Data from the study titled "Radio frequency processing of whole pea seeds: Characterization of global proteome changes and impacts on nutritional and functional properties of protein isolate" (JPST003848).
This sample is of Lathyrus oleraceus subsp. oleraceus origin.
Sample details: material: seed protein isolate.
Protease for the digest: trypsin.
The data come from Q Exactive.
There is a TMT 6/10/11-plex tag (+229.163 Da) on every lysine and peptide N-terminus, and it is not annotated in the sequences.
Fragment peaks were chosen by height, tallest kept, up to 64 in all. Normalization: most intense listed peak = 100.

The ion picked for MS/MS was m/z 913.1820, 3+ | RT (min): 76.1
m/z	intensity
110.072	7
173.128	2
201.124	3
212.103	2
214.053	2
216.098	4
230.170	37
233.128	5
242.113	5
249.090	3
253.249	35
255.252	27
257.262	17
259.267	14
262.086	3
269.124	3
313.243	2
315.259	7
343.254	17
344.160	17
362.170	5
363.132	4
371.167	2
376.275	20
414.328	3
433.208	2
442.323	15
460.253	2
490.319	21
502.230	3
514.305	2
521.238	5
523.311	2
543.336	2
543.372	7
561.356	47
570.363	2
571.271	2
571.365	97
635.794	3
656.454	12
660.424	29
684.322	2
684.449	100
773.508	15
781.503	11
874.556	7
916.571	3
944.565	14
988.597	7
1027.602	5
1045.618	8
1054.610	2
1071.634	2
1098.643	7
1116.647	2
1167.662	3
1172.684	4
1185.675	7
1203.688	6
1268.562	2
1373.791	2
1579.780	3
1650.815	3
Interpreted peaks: 173.128 internal SL-CO | 201.124 internal SL | 216.098 internal NT | 230.170 cleaved tag | 249.090 internal TM[Oxidation] | 262.086 internal M[Oxidation]N | 315.259 a1 | 343.254 b1 | 344.160 internal PYT-H2O | 362.170 internal PYT | 363.132 internal TM[Oxidation]N | 376.275 y1 | 414.328 a2 | 433.208 internal PYTA | 442.323 b2 | 490.319 y2 | 543.372 a3 | 561.356 y3 | 571.365 b3 | 656.454 a4 | 660.424 y4 | 684.449 b4 | 773.508 y5 | 781.503 b5 | 874.556 y6 | 916.571 a6 | 944.565 b6 | 988.597 y7 | 1027.602 b7-H2O | 1045.618 b7 | 1071.634 y8-CH4SO | 1098.643 b8-H2O | 1116.647 b8 | 1172.684 y9-CH4SO | 1185.675 b9-H2O | 1203.688 b9 | 1373.791 b11
Sequence: LVEIPYTASLGQTM[Oxidation]NTLVANK
Confidence: 0.99
Mods: oxidation on M14
Chemical formula: C116[13C]8H207N27[15N]2O37S
Precursor mass error: +3.8 ppm
Intensity explained: 78%
From protein: CBS domain-containing protein (KIW84_058323, A0A9D4X4N2)
Protein positions: 37-57
Organism: Pisum sativum
Measured neutral mass: 2736.524 Da
Residues the ladder does not order: L10-G11, Q12-M14